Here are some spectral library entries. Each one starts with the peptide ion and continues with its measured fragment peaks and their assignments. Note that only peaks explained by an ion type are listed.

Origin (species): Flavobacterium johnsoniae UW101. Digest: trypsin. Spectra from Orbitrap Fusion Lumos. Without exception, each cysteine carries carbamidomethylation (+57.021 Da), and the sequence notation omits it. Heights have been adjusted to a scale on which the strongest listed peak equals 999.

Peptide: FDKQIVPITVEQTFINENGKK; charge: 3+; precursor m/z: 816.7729
294.181|271 <int PIT-H2O>
312.191|327 <int PIT>
446.272|385 <y4>
519.255|619 <b4>
632.338|339 <b5>
689.355|581 <y6>
713.401|222 <b6-H2O>
731.406|999 <b6>
802.442|512 <y7>
949.508|761 <y8>
1050.554|691 <y9>
1161.595|418 <y10-NH3>
1178.613|332 <y10>
1307.657|815 <y11>
1507.769|303 <y13>
Probability: 99%

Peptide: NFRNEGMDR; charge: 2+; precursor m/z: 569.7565
175.118|999 <y1>
234.123|262 <a2>
478.205|147 <y4>
560.748|182 <parent-H2O++>
561.243|670 <parent-NH3++>
607.247|132 <y5>
721.295|330 <y6>
964.391|677 <b8>
Probability: 98%

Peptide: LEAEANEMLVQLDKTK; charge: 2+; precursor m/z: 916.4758
201.087|395 <int EA>
215.139|534 <a2>
243.134|999 <b2>
248.160|227 <y2>
314.172|357 <b3>
443.215|165 <b4>
491.282|298 <y4>
604.365|231 <y5>
732.425|234 <y6>
831.494|461 <y7>
944.580|404 <y8>
1075.618|330 <y9>
1204.661|345 <y10>
1318.700|479 <y11>
1389.739|266 <y12>
Probability: 99%

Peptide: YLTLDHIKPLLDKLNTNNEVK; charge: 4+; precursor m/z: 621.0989
246.181|138 <y2>
249.160|999 <a2>
277.155|159 <b2>
366.177|99 <int LDH>
467.225|131 <int TLDH>
530.294|121 <y9++>
567.349|58 <int PLLDK>
626.026|65 <y16+++>
664.369|119 <y17+++>
702.064|64 <y18+++>
704.357|142 <y6>
735.746|435 <y19+++>
740.909|84 <y13-NH3++>
749.417|201 <y13++>
749.919|223 <y13++ isotope>
773.440|105 <y20+++>
773.774|194 <y20+++ isotope>
813.464|173 <y14++>
818.400|369 <y7>
870.006|62 <y15++>
931.484|357 <y8>
1059.572|99 <y9>
1174.600|122 <y10>
1497.827|78 <y13>
Probability: 99%